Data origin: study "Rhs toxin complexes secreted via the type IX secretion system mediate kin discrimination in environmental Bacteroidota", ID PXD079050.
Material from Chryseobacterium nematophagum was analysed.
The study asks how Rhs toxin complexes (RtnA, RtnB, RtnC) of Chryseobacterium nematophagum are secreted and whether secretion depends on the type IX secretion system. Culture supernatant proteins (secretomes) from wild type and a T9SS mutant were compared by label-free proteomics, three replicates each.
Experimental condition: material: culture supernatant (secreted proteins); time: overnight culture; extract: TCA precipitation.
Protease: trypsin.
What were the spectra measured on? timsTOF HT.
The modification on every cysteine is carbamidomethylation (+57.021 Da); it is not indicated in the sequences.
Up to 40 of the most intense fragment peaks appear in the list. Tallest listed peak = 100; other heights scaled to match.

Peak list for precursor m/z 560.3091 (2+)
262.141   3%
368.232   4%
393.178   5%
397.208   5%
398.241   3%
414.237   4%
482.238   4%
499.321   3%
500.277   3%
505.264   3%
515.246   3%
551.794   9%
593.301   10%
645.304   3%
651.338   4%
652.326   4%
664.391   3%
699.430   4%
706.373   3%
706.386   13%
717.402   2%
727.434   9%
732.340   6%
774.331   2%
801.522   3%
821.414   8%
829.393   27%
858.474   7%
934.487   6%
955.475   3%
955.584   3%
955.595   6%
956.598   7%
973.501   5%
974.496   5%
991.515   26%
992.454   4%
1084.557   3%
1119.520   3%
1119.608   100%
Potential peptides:
1. KGLDISLMDK | very high
Calculated mass: 1118.6005 Da
Error: +2.8 ppm
Precursor neutral mass: 1118.604 Da
Assignments:
ion	m/z
p	1119.608
y9	991.515
y6	706.386
y5	593.301
p-NH3++	551.794
b7	727.434
y7	821.414
b8	858.474
y8	934.487
y9-NH3	974.496
b9	973.501
b4-NH3	397.208
y3	393.178
b4	414.237
y2	262.141
b9-H2O	955.475